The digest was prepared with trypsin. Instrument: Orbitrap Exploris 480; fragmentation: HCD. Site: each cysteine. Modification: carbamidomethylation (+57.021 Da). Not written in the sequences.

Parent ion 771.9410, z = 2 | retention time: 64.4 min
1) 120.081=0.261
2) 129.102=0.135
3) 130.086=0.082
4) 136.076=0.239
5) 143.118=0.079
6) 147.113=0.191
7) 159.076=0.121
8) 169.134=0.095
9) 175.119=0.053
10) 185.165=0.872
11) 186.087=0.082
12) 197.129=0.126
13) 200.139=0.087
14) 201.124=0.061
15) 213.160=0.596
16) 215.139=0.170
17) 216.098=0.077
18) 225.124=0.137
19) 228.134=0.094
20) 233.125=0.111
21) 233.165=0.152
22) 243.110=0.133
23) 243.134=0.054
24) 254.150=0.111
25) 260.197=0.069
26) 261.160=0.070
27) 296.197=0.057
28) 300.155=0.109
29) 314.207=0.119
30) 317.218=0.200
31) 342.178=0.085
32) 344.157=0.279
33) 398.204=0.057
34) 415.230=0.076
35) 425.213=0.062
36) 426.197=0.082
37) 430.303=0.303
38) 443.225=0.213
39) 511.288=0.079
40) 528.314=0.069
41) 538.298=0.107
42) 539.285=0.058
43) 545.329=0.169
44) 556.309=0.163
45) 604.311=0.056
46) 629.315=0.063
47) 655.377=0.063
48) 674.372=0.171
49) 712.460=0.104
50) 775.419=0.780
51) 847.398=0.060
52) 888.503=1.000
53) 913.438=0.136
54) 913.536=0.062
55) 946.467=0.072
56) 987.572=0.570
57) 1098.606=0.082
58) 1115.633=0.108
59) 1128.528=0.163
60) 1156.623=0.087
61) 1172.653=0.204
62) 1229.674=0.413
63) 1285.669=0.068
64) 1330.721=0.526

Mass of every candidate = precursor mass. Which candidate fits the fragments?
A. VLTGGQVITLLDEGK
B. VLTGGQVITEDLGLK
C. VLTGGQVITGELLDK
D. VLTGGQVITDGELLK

It is B, VLTGGQVITEDLGLK.

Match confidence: 99%
Explained peaks: 129.102 (y1-H2O); 130.086 (y1-NH3); 147.113 (y1); 159.076 (int(TG)); 185.165 (a2); 186.087 (int(GQ)); 197.129 (int(LT-H2O)); 200.139 (int(QV-CO)); 213.160 (b2); 215.139 (int(LT)); 216.098 (int(TGG)); 228.134 (int(QV)); 243.110 (int(GGQ)); 260.197 (y2); 296.197 (b3-H2O); 314.207 (b3); 317.218 (y3); 342.178 (int(GGQV)); 344.157 (int(TGGQ)); 430.303 (y4); 528.314 (a6); 538.298 (b6-H2O); 539.285 (b6-NH3); 545.329 (y5); 556.309 (b6); 655.377 (b7); 674.372 (y6); 775.419 (y7); 888.503 (y8); 987.572 (y9); 1098.606 (y10-NH3); 1115.633 (y10); 1172.653 (y11); 1229.674 (y12); 1330.721 (y13)